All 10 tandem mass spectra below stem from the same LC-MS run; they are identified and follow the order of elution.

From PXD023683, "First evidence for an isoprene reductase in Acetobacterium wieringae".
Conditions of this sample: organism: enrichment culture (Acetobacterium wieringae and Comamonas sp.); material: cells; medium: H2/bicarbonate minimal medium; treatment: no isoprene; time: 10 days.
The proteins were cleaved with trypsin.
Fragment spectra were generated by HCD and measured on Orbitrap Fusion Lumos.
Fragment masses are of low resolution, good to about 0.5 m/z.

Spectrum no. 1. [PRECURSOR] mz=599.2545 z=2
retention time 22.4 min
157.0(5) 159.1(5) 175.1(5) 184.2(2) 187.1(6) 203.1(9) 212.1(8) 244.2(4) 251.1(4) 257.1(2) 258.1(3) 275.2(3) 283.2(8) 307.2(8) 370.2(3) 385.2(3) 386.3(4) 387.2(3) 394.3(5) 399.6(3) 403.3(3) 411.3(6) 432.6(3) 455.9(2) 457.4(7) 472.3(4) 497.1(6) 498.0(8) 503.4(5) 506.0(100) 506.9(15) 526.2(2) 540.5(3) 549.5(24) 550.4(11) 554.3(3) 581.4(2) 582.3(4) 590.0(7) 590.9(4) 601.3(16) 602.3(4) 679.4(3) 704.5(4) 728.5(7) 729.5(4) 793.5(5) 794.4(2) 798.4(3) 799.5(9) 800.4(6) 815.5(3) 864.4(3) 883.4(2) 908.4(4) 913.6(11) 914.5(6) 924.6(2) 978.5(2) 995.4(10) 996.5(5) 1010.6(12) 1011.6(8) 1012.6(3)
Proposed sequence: SDSDNEFQQK
Match probability: 0.90
Formula: C48H72N14O22 | Error: -0.1 ppm | Bond coverage: 6 of 9
Fragment ions: 275.2: y2, 403.3: y3, 679.4: y5, 793.5: y6, 908.4: y7, 995.4: y8, 203.1: b2, 385.2: y3-H2O, 386.3: y3-NH3, 978.5: y8-NH3, 175.1: a2, 794.4: y6 13C, 996.5: y8 13C

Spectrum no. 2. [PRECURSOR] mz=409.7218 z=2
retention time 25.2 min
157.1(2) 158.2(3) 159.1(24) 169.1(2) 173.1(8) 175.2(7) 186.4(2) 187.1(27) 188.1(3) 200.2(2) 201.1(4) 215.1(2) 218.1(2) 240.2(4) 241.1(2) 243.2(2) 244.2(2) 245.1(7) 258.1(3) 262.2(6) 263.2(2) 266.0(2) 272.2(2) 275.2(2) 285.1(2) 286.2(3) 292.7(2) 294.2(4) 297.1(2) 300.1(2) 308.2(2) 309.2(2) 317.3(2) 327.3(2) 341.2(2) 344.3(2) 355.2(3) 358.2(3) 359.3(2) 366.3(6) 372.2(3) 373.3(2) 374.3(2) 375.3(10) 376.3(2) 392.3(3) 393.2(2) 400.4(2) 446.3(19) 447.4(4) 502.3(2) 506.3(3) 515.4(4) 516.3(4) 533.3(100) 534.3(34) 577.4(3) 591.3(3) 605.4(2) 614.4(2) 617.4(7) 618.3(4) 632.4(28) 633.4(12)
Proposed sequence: DAVSAISR
Match probability: 0.99
Formula: C33H59N11O13 | Error: -0.4 ppm | Bond coverage: 6 of 7
Fragment ions: 175.2: y1, 262.2: y2, 375.3: y3, 446.3: y4, 533.3: y5, 632.4: y6, 187.1: b2, 286.2: b3, 245.1: y2-NH3, 358.2: y3-NH3, 515.4: y5-H2O, 169.1: b2-H2O, 355.2: b4-H2O, 159.1: a2, 376.3: y3 13C, 447.4: y4 13C, 534.3: y5 13C, 633.4: y6 13C

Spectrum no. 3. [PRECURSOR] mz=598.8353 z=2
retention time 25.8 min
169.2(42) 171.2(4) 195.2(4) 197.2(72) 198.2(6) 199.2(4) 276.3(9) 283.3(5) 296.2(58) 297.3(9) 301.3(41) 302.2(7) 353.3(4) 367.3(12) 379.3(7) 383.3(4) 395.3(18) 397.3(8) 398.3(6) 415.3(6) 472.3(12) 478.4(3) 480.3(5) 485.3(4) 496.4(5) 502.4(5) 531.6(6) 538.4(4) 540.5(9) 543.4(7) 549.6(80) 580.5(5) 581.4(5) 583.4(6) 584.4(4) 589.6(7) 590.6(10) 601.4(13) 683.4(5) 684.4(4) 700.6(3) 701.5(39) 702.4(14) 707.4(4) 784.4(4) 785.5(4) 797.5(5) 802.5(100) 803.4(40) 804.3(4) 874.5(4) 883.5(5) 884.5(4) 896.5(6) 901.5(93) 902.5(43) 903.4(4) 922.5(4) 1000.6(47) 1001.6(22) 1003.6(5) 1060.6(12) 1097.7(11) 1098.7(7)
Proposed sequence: VPVVTTGAGNPGK
Match probability: 0.99
Formula: C52H89N15O17 | Error: -0.0 ppm | Bond coverage: 9 of 12
Fragment ions: 301.3: y3, 415.3: y4, 472.3: y5, 543.4: y6, 701.5: y8, 802.5: y9, 901.5: y10, 1000.6: y11, 1097.7: y12, 549.6: y12²⁺, 197.2: b2, 296.2: b3, 395.3: b4, 496.4: b5, 896.5: b10, 283.3: y3-H2O, 397.3: y4-H2O, 583.4: y7-NH3, 683.4: y8-H2O, 784.4: y9-H2O, 785.5: y9-NH3, 883.5: y10-H2O, 540.5: y12-H2O²⁺, 478.4: b5-H2O, 707.4: b8-H2O, 169.2: a2, 367.3: a4, 590.6: precursor-NH3²⁺, 702.4: y8 13C, 803.4: y9 13C, 902.5: y10 13C, 1001.6: y11 13C, 1098.7: y12 13C

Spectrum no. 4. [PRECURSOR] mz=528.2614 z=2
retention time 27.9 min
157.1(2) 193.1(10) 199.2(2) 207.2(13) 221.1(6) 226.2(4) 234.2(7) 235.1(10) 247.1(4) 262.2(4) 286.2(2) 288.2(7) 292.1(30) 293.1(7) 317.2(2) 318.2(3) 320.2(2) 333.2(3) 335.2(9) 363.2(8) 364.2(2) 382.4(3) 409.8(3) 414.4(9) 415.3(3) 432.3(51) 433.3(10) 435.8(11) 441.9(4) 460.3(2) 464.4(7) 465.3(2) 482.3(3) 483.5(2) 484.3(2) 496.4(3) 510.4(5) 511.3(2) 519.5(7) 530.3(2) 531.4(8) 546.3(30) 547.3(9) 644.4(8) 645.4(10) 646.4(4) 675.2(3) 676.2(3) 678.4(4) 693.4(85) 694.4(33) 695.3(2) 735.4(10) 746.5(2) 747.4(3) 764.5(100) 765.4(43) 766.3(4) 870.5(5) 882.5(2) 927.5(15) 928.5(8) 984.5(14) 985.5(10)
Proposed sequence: AGYAFNPTSK
Match probability: 0.99
Formula: C48H70N12O15 | Error: -0.1 ppm | Bond coverage: 8 of 9
Fragment ions: 234.2: y2, 335.2: y3, 432.3: y4, 546.3: y5, 693.4: y6, 764.5: y7, 927.5: y8, 464.4: y8²⁺, 984.5: y9, 292.1: b3, 363.2: b4, 510.4: b5, 317.2: y3-H2O, 318.2: y3-NH3, 746.5: y7-H2O, 747.4: y7-NH3, 482.3: a5, 519.5: precursor-H2O²⁺, 364.2: b4 13C, 433.3: y4 13C, 547.3: y5 13C, 694.4: y6 13C, 765.4: y7 13C, 928.5: y8 13C, 985.5: y9 13C

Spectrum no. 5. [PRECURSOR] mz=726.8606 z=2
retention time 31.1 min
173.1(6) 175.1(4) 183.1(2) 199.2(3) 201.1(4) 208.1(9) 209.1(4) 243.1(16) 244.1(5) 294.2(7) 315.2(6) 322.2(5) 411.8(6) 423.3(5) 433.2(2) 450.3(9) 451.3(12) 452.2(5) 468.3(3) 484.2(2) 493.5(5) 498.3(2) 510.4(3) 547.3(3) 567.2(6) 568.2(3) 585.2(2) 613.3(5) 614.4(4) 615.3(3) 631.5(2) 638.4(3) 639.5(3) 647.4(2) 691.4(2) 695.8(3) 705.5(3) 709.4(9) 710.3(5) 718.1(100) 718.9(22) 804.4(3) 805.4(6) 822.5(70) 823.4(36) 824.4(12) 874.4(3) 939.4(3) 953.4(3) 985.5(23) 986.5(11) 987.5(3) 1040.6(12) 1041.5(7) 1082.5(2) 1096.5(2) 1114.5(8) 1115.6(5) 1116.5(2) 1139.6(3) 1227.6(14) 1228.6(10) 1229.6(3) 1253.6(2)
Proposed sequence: QPLEYPSAGSTFR
Match probability: 0.99
Formula: C65H97N17O21 | Error: +1.5 ppm | Bond coverage: 8 of 12
Fragment ions: 175.1: y1, 423.3: y3, 510.4: y4, 567.2: y5, 638.4: y6, 822.5: y8, 411.8: y8²⁺, 985.5: y9, 1227.6: y11, 468.3: b4, 804.4: y8-H2O, 805.4: y8-NH3, 1096.5: y10-H2O, 208.1: b2-H2O, 450.3: b4-H2O, 451.3: b4-NH3, 613.3: b5-H2O, 718.1: precursor-H2O²⁺, 452.2: b4-NH3 13C, 568.2: y5 13C, 823.4: y8 13C, 986.5: y9 13C, 1228.6: y11 13C

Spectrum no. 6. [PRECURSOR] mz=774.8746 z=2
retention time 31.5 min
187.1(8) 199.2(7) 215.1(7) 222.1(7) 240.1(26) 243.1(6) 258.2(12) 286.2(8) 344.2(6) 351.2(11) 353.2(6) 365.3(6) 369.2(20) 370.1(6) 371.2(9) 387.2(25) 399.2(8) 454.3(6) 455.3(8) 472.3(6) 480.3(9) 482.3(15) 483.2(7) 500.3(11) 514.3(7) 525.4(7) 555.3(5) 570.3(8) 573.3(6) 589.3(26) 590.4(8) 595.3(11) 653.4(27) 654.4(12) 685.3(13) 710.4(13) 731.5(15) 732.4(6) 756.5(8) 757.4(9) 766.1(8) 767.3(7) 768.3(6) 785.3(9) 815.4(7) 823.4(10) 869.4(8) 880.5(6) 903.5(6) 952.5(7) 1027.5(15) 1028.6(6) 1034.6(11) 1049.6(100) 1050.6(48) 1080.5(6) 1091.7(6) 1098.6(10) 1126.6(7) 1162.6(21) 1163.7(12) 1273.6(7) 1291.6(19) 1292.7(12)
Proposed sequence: EKELPELDDDFAK
Match probability: 0.99
Formula: C68H105N15O26 | Error: -0.6 ppm | Bond coverage: 8 of 12
Fragment ions: 365.3: y3, 480.3: y4, 595.3: y5, 823.4: y7, 952.5: y8, 1049.6: y9, 525.4: y9²⁺, 1162.6: y10, 1291.6: y11, 258.2: b2, 387.2: b3, 500.3: b4, 1273.6: y11-H2O, 240.1: b2-H2O, 369.2: b3-H2O, 482.3: b4-H2O, 472.3: a4, 710.4: y6 or y12²⁺, 766.1: precursor-H2O²⁺, 1050.6: y9 13C, 1163.7: y10 13C, 1292.7: y11 13C

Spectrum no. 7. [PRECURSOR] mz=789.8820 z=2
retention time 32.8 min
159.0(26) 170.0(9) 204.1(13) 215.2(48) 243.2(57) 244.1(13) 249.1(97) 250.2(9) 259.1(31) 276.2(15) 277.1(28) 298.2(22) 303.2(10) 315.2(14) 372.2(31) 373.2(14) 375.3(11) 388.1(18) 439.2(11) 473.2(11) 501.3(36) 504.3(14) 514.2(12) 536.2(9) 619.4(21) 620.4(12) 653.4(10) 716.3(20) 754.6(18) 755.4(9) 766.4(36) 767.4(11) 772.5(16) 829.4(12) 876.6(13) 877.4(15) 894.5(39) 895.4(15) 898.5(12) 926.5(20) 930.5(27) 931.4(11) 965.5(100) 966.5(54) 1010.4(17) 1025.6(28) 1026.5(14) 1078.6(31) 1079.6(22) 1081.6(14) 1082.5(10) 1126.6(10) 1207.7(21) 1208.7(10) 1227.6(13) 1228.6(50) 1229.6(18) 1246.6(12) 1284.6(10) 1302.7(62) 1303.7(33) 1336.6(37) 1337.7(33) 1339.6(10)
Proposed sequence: IEEEIAQFDEVEK
Match probability: 0.99
Formula: C69H107N15O27 | Error: +2.1 ppm | Bond coverage: 10 of 12
Fragment ions: 276.2: y2, 375.3: y3, 504.3: y4, 619.4: y5, 766.4: y6, 894.5: y7, 965.5: y8, 1078.6: y9, 1207.7: y10, 1336.6: y11, 243.2: b2, 372.2: b3, 501.3: b4, 877.4: y7-NH3, 215.2: a2, 473.2: a4, 767.4: y6 13C, 895.4: y7 13C, 966.5: y8 13C, 1079.6: y9 13C, 1208.7: y10 13C, 1337.7: y11 13C

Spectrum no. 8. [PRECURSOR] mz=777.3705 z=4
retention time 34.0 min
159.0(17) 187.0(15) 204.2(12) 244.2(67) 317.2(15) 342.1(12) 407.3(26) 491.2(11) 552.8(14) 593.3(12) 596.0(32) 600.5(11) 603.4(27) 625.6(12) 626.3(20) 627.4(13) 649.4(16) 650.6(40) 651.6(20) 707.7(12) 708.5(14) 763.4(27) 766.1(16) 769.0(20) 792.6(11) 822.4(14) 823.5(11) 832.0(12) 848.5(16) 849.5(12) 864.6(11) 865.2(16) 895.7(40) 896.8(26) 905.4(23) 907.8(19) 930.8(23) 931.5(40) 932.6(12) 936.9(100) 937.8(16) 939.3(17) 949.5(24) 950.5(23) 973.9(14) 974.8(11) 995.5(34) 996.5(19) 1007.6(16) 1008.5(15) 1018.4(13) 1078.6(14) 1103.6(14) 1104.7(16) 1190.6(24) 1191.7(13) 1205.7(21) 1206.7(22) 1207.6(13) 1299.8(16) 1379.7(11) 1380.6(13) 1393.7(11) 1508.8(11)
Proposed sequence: DAISESDRNNQSPYDDPVMKEDIAVLGK
Match probability: 0.99
Formula: C130H208N36O50S | Error: -1.0 ppm | Bond coverage: 13 of 27
Fragment ions: 204.2: y2, 317.2: y3, 244.2: y5²⁺, 600.5: y6, 1103.6: y10, 1299.8: y12, 650.6: y12²⁺, 895.7: y16²⁺, 939.3: y17²⁺, 864.6: y23³⁺, 907.8: y24³⁺, 936.9: y25³⁺, 187.0: b2, 603.4: b6, 159.0: a2 or y3²⁺

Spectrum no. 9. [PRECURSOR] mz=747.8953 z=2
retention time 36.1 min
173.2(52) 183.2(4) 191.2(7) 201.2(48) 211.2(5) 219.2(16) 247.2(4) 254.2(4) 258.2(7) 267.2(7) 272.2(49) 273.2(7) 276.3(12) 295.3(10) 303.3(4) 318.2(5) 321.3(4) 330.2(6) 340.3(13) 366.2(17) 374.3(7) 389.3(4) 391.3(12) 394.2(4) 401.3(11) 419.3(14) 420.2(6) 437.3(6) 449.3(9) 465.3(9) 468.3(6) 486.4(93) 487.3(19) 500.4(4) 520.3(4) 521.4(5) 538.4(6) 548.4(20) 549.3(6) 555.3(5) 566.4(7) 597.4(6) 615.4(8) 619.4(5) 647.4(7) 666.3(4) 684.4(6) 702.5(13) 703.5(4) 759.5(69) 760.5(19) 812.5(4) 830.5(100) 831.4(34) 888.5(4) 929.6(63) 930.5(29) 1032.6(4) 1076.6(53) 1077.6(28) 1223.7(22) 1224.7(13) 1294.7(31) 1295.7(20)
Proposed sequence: TVAFFVAGSEPIEK
Match probability: 0.99
Formula: C70H107N15O21 | Error: -0.4 ppm | Bond coverage: 11 of 13
Fragment ions: 276.3: y2, 389.3: y3, 486.4: y4, 615.4: y5, 702.5: y6, 759.5: y7, 830.5: y8, 929.6: y9, 465.3: y9²⁺, 1076.6: y10, 1223.7: y11, 1294.7: y12, 201.2: b2, 272.2: b3, 419.3: b4, 566.4: b5, 258.2: y2-H2O, 468.3: y4-H2O, 597.4: y5-H2O, 684.4: y6-H2O, 812.5: y8-H2O, 183.2: b2-H2O, 254.2: b3-H2O, 401.3: b4-H2O, 548.4: b5-H2O, 647.4: b6-H2O, 173.2: a2, 391.3: a4, 538.4: a5, 487.3: y4 13C, 703.5: y6 13C, 760.5: y7 13C, 831.4: y8 13C, 930.5: y9 13C, 1077.6: y10 13C, 1224.7: y11 13C, 1295.7: y12 13C

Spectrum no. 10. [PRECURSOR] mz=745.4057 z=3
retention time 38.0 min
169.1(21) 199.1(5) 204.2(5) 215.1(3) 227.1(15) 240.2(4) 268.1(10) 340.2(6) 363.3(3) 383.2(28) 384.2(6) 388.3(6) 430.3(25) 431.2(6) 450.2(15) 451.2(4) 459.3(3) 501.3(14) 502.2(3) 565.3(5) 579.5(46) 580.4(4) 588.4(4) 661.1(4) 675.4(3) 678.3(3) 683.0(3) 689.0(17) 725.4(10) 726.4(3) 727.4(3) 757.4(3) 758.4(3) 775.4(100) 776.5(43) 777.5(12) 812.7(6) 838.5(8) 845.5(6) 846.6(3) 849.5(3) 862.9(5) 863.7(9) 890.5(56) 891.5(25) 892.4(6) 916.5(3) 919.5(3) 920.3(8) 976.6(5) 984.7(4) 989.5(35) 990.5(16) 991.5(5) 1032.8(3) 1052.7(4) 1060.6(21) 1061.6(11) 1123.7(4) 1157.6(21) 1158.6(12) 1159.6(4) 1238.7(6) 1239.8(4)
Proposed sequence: AVPEITANSLDATLIHEAAIGK
Match probability: 0.90
Formula: C98H164N26O33 | Error: -0.1 ppm | Bond coverage: 13 of 21
Fragment ions: 204.2: y2, 388.3: y4, 459.3: y5, 588.4: y6, 725.4: y7, 363.3: y7²⁺, 838.5: y8, 1052.7: y10, 1123.7: y11, 1238.7: y12, 812.7: y16²⁺, 919.5: y18²⁺, 1032.8: y20²⁺, 689.0: y20³⁺, 268.1: b3, 240.2: a3, 726.4: y7 13C, 1239.8: y12 13C